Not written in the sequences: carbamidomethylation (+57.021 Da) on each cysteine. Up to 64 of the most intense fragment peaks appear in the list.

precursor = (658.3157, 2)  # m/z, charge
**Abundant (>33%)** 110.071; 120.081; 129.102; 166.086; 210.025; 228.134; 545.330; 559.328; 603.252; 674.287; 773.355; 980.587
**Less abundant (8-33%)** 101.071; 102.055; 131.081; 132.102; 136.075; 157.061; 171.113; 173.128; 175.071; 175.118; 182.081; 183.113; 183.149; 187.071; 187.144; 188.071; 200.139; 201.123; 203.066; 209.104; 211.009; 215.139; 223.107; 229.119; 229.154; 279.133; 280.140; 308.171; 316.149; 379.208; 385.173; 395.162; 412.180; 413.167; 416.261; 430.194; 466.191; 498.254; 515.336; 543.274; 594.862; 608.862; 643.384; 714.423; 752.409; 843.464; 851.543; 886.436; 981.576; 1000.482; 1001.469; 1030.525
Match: SDLNLVAHAN(+0.98)GGF (95%)
Modifications: deamidation on N10 | Chemical formula: C57H86N16O20 | Precursor mass error: -2.7 ppm | Intensity explained: 41% | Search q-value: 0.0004 | Source protein: Synapsin-1 (SYN1, P17600) | Measured neutral mass: 1314.617 Da | Residues the ladder does not order: S1-D2, A9-G11
Marked peaks: imm. H (110.071), imm. F (120.081), y1 (166.086), a2 (175.071), b2 (203.066), y2 (223.107), internal AHA (280.140), internal VAH (308.171), b3 (316.149), internal VAHA (379.208), b4-H2O (412.180), b4-NH3 (413.167), b4 (430.194), y5 (466.191), b5 (543.274), y6 (603.252), y7 (674.287), y8 (773.355), y9 (886.436), y10 (1000.482)

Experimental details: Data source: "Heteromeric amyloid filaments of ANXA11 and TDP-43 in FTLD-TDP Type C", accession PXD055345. Organism: Homo sapiens. Conditions of this sample: material: prefrontal cortex, sarkosyl-insoluble filament extract; clinical group: FTLD-TDP type C; extract: sarkosyl-insoluble, chymotrypsin digest; fraction: 2. Cleavage enzyme: chymotrypsin. Setup: Q Exactive Plus, HCD.